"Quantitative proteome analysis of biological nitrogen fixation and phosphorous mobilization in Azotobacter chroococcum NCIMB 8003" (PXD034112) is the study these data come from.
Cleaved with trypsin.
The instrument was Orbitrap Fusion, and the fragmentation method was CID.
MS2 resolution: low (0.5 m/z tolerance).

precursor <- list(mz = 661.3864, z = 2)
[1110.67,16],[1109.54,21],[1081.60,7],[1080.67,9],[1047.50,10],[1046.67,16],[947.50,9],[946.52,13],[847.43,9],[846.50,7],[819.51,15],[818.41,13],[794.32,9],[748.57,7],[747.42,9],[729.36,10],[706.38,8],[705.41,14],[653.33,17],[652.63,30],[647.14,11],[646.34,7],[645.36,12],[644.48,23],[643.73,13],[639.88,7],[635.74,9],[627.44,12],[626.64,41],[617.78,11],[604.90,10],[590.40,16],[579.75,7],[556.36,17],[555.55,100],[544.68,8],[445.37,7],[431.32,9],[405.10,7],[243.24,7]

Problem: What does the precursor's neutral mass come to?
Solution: With 1.00728 as the proton mass, (m/z − 1.00728) × 2 = 1320.758 Da.

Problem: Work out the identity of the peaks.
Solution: 590.40: y5, 705.41: y6, 818.41: y7, 445.37: y8^2, 946.52: y9, 1109.54: y10, 555.55: y10^2, 604.90: y11^2, 652.63: parent-18^2, 706.38: y6 isotope, 947.50: y9 isotope, 1110.67: y10 isotope

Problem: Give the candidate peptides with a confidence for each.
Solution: IVYGALDTVKSR
Reliability: 0.99

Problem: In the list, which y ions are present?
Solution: y5, y6, y7, y8, y9, y10 and y11.

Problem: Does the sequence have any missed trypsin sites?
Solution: 1, after K10.

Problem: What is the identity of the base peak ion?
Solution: At m/z 555.55: y10^2, corresponding to the last 10 residues (YGALDTVKSR), charge 2+.

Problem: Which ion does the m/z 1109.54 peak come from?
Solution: m/z 1109.54 represents y10, namely the last 10 residues (YGALDTVKSR), charge 1+.